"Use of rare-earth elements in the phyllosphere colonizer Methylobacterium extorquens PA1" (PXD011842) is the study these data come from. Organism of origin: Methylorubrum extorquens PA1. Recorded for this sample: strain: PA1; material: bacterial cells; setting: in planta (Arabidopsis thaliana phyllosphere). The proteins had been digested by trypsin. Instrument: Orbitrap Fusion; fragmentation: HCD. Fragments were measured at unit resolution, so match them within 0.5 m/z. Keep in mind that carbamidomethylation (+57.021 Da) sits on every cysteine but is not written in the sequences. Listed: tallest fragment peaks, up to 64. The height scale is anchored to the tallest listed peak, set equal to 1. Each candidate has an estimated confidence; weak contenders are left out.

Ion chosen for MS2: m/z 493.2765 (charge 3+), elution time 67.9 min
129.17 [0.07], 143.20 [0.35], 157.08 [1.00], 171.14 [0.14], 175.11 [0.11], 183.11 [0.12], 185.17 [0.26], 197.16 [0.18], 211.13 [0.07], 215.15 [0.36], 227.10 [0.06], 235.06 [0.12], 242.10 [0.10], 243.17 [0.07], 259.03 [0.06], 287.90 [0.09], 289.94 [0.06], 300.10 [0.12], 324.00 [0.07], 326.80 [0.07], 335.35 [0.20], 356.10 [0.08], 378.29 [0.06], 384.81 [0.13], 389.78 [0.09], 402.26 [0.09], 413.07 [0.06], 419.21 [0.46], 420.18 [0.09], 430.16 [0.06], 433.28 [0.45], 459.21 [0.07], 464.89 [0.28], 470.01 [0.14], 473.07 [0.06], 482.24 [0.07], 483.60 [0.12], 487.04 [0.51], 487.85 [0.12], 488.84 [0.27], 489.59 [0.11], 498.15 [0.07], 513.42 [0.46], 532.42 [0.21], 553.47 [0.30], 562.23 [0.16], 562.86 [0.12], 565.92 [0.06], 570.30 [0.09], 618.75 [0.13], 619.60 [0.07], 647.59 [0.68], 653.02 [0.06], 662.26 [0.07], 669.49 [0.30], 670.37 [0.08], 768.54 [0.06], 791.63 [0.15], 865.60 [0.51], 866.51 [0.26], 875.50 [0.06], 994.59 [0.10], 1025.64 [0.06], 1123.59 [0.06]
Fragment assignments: a2 or y1-H2O = 157.08, y1 = 175.11, b2 = 185.17, b3 = 242.10, y5++ = 335.35, b7++ = 356.10, y6++ = 384.81, y3-NH3 = 402.26, y10+++ = 413.07, y3 = 419.21, y3 isotope = 420.18, y7++ = 433.28, b9-H2O++ = 464.89, y12+++ = 470.01, prec-H2O+++ = 487.04, y8-H2O++ = 488.84, y8++ = 498.15, y4 = 532.42, y9-H2O++ = 553.47, y9++ = 562.23, y10++ = 618.75, y11++ = 647.59, y5 = 669.49, y5 isotope = 670.37, y6 = 768.54, y7 = 865.60, y7 isotope = 866.51, y8 = 994.59, y9 = 1123.59
Likeliest peptide: ALGIEEPVHLPFR [99%]
Formula: C69H108N18O18; Cleavages seen: 11 of 12; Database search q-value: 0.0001; From protein: PIG-L family deacetylase (TK0001_3117, A0A2N9AQZ9); Observed mass: 1476.808 Da